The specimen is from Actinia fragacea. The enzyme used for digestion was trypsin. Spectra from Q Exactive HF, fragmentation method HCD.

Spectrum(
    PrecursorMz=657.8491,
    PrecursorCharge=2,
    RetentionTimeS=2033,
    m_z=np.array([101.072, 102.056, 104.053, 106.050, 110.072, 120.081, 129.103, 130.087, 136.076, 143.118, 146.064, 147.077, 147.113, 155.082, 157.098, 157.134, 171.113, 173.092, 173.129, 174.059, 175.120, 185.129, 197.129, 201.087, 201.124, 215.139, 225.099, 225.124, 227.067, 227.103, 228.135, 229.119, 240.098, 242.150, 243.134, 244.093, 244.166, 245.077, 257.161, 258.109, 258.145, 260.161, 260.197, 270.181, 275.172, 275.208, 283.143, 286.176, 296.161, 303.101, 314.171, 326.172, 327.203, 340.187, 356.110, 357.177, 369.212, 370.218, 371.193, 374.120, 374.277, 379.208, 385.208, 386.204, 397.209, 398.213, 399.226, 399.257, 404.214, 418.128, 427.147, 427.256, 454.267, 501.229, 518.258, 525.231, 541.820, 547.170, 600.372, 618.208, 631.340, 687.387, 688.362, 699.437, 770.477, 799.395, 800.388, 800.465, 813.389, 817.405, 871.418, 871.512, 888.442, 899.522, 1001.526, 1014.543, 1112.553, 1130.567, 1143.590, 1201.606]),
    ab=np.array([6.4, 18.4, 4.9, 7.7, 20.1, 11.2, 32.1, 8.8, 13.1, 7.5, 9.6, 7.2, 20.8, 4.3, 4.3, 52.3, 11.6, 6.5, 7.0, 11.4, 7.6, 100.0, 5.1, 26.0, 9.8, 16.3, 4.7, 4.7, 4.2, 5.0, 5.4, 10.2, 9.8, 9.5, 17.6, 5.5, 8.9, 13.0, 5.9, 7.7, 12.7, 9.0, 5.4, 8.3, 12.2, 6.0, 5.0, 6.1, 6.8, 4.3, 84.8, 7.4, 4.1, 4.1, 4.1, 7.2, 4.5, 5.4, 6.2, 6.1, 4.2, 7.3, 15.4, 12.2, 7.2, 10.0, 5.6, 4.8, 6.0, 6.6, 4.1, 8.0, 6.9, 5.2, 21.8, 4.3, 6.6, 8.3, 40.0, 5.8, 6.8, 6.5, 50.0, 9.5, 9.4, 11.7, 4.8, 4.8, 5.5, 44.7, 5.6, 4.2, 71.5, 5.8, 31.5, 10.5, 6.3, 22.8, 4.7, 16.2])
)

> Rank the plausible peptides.
1) IAELAEGLNEQK: very high

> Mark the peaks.
* 185.129 = b2
* 314.171 = b3
* 888.442 = y8
* 157.134 = a2
* 688.362 = y6
* 817.405 = y7
* 129.103 = y1-H2O
* 1001.526 = y9
* 201.087 = int(AE)
* 1130.567 = y10
* 518.258 = y4
* 147.113 = y1
* 102.056 = immonium E
* 243.134 = int(EL)
* 215.139 = int(EL-CO)
* 1201.606 = y11
* 385.208 = int(AELA)
* 258.145 = y2-NH3
* 386.204 = y3-H2O
* 275.172 = y2
* 799.395 = y7-H2O
* 171.113 = int(GL)
* 240.098 = int(EQ-H2O)
* 130.087 = y1-NH3
* 427.256 = b4
* 258.109 = int(EQ)
* 143.118 = int(GL-CO)
* 357.177 = int(LNE)
* 631.340 = y5
* 296.161 = b3-H2O
* 173.092 = int(AE-CO)
* 101.072 = immonium Q
* 1112.553 = y10-H2O
* 371.193 = int(LAEG)
* 286.176 = a3
* 404.214 = y3
* 257.161 = y2-H2O
* 871.418 = y8-NH3
* 244.093 = int(NE)
* 228.135 = int(LN)
* 501.229 = y4-NH3
* 399.257 = a4
* 225.124 = int(EL-H2O)

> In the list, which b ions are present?
b2, b3 and b4.

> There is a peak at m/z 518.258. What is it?
The signal at m/z 518.258 corresponds to y4, namely the last 4 residues (NEQK), charge 1+.